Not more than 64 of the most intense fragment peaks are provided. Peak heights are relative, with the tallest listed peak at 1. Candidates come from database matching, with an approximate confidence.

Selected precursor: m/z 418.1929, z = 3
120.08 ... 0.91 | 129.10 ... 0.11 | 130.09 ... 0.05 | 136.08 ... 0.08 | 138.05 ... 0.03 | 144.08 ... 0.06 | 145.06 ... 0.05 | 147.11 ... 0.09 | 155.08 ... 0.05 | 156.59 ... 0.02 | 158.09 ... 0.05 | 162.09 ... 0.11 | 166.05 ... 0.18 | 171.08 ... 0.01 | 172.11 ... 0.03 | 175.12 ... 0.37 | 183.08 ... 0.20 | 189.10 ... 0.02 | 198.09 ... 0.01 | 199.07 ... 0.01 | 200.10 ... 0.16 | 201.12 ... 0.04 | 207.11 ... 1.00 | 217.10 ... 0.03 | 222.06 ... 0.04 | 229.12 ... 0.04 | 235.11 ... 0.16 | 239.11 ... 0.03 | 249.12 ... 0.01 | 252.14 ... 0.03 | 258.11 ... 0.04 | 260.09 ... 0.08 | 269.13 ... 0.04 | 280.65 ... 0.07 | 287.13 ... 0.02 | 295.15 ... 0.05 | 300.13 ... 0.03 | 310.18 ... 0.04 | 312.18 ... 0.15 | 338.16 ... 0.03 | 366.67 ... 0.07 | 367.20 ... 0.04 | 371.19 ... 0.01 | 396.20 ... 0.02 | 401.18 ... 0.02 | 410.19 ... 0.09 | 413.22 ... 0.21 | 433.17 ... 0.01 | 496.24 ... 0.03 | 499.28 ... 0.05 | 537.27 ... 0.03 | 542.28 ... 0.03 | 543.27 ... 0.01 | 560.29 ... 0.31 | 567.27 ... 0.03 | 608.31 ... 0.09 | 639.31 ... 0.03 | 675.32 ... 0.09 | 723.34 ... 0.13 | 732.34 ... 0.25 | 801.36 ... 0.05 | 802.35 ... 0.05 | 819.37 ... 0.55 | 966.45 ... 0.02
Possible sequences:
* AQSFSGDFTHR 99%
PTMs: none
Matched intensity: 77%
Taxon: Mus musculus
Neutral mass: 1251.557 Da
Order not shown by the fragments: A1-Q2
Labelled peaks: {"int SF-CO": 207.11, "F immonium": 120.08, "y7": 819.37, "y1": 175.12, "y4": 560.29, "y6": 732.34, "y3": 413.22, "b2-NH3": 183.08, "int SF": 235.11, "b2": 200.10, "y2": 312.18, "y5": 675.32, "y7 2+": 410.19, "int SGD": 260.09, "y6 2+": 366.67, "y4 2+": 280.65, "y2-NH3": 295.15, "y1-NH3": 158.09, "y7-NH3": 802.35, "int SG": 145.06, "y7-H2O": 801.36, "b3-H2O": 269.13, "int SF-H2O": 217.10, "int TH": 239.11, "y4-H2O": 542.28, "y5 2+": 338.16, "a2": 172.11, "y7-H2O 2+": 401.18, "b3": 287.13, "y2 2+": 156.59, "y3-NH3": 396.20, "int FT": 249.12, "y4-NH3": 543.27}
Apparently also in the isolation window: KLQELAAEGYK (3+), giving y1 147.11, y2 310.18, y3 367.20, y4 496.24, b4 499.28, y5 567.27

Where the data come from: Source organism: Mus musculus. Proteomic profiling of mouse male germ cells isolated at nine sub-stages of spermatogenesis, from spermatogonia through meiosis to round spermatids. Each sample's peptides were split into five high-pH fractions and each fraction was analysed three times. Conditions of this sample: material: male germ cells; fraction: fraction 2. Digestion was done with trypsin. Run on Q Exactive HF, fragmented with HCD.